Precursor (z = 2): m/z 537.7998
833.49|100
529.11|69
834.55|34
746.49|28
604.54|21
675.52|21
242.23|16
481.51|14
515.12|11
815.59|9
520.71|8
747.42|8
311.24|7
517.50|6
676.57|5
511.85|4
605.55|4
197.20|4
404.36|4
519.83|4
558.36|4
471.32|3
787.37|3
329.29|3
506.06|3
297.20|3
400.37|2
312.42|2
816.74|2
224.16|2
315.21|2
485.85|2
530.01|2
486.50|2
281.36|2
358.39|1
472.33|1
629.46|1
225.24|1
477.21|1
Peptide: LKSAASLNS(+27.99)R
Probability: 85%
Molecular formula: C44H79N15O16; Theoretical neutral mass: 1073.5829 Da; Precursor mass error: +2.0 ppm; Explained intensity: 86%; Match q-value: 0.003; Source protein: Serine protease 1 (PRSS1, P00760); Position in protein: 113-122; Order not shown by the fragments: N8-R10
Explained peaks:
224.16,b(2)-H2O
242.23,b(2)
311.24,b(3)-H2O
329.29,b(3)
400.37,b(4)
404.36,y(3)
471.32,b(5)
472.33,b(5) M+1
481.51,y(9)²⁺
517.50,y(4)
529.11,parent-H2O²⁺
558.36,b(6)
604.54,y(5)
605.55,y(5) M+1
675.52,y(6)
676.57,y(6) M+1
746.49,y(7)
747.42,y(7) M+1
815.59,y(8)-H2O
816.74,y(8)-H2O M+1
833.49,y(8)
834.55,y(8) M+1

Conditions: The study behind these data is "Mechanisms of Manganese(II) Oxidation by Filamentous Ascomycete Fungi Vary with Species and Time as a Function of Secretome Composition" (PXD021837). Cleavage enzyme: trypsin. Instrument = LTQ Orbitrap. Expect fragment mass errors of up to 0.5 m/z.